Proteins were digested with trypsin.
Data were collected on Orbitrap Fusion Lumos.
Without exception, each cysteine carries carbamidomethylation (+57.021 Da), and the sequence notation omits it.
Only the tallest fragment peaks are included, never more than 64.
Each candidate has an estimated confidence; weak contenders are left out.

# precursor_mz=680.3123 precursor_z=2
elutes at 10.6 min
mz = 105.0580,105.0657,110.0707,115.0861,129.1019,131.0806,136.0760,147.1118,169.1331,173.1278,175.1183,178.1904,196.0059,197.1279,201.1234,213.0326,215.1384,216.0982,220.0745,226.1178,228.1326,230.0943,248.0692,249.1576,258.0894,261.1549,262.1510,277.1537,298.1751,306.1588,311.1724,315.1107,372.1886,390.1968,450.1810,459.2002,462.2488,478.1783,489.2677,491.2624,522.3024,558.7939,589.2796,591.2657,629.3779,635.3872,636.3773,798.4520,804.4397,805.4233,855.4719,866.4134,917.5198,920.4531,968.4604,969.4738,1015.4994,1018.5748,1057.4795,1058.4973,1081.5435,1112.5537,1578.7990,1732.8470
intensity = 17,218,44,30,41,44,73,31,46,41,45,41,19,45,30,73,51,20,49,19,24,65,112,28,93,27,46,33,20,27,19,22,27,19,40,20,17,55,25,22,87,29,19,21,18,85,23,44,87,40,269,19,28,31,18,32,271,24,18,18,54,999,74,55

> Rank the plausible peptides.
SCPCGYIFISR (99%)

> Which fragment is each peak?
136.0760: immonium Y
173.1278: internal-IS-28
175.1183: y1
201.1234: internal-IS
220.0745: a2
230.0943: internal-CP-28
248.0692: b2
249.1576: internal-YI-28
258.0894: internal-CP
262.1510: y2
277.1537: internal-YI
315.1107: internal-PCG
478.1783: internal-PCGY
522.3024: y4
635.3872: y5
798.4520: y6
855.4719: y7
1015.4994: y8
1112.5537: y9

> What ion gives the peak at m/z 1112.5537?
Ion: y9. m/z: 1112.5537. Corresponds to the last 9 residues (PCGYIFISR), charge 1+.

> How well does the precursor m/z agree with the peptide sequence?
Against the calculated m/z of 680.3128, the error is -0.8 ppm.

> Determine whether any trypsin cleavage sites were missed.
Zero missed sites.

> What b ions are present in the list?
b2.